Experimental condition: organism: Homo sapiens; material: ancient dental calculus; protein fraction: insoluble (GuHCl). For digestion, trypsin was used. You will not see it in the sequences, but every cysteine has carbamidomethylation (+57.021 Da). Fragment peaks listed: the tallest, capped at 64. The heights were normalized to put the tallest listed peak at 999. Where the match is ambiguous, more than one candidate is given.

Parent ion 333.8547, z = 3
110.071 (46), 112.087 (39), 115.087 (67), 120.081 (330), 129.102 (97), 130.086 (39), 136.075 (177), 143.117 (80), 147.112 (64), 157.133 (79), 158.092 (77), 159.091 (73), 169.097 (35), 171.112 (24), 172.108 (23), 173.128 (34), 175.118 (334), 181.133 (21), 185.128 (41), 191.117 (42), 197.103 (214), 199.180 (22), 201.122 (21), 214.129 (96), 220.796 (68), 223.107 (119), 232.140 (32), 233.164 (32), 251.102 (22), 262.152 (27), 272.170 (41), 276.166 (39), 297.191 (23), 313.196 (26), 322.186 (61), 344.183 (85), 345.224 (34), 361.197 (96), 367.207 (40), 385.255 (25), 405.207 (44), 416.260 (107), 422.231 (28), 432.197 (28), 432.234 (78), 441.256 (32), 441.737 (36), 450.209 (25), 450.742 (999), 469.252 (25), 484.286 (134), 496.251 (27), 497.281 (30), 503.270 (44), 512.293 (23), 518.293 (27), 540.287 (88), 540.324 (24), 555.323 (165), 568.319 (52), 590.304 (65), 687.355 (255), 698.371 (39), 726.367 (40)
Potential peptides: {"VGRPSAAWR": "99%"}
Mods: none
Formula: C44H70N16O11
Calculated mass: 998.5410 Da
Matched intensity: 48%
Bond coverage: 8 of 8
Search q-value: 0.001
Order not fixed by the main ion series: none
Assignments:
mz,ion
175.118,y1
361.197,y2
432.234,y3
503.270,y4
590.304,y5
687.355,y6
344.183,y6++
422.231,y7++
450.742,y8++
313.196,b3
497.281,b5
568.319,b6
158.092,y1-NH3
441.737,y8-H2O++
129.102,a2
540.324,a6
214.129,int(GR)
112.087,imm R-NH3
159.091,imm W